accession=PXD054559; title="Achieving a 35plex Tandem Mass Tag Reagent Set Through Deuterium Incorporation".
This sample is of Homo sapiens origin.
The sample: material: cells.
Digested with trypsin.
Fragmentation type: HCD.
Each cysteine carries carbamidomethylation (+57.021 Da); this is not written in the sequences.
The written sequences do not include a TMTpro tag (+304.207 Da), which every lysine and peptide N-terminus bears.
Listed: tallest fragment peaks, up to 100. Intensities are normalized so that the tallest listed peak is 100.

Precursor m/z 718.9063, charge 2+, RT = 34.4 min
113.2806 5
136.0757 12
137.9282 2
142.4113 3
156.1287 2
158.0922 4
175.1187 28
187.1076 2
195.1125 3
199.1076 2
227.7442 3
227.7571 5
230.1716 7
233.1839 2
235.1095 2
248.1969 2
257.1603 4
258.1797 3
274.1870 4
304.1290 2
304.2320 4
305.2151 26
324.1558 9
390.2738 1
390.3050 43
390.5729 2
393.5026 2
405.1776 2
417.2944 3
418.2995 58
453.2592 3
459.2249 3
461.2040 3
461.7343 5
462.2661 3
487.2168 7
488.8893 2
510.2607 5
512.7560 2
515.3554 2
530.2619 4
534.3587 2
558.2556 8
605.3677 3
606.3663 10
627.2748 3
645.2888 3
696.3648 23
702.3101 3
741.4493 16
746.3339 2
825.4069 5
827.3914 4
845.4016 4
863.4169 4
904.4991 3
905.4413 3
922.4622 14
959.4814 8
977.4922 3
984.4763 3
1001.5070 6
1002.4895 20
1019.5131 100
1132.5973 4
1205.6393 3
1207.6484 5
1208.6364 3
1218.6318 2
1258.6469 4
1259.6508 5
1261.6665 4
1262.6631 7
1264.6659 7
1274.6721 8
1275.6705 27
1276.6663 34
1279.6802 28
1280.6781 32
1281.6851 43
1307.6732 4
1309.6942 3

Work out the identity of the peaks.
[(136.08, "Imm-Y"), (158.09, "y1-NH3"), (175.12, "y1"), (195.11, "PP internal"), (235.11, "YA internal"), (257.16, "y2-NH3"), (274.19, "y2"), (305.22, "intact tag"), (324.16, "PPE internal"), (390.31, "a1"), (418.30, "b1"), (461.20, "PEYA internal"), (461.73, "y8++"), (462.27, "y4"), (487.22, "PPEY internal"), (510.26, "y9++"), (515.36, "b2"), (558.26, "PPEYA internal"), (645.29, "PPEYAS internal"), (696.36, "y6"), (741.45, "b4"), (825.41, "y7"), (905.44, "y8-NH3"), (922.46, "y8"), (1001.51, "y9-H2O"), (1002.49, "y9-NH3"), (1019.51, "y9")]

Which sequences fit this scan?
LPPEYASTVR 99%

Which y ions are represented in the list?
y1, y2, y4, y6, y7, y8 and y9.

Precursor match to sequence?
The deviation from the calculated m/z of 718.9071 is -1.1 ppm.

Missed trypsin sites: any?
No, none.

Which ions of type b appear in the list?
b1, b2 and b4.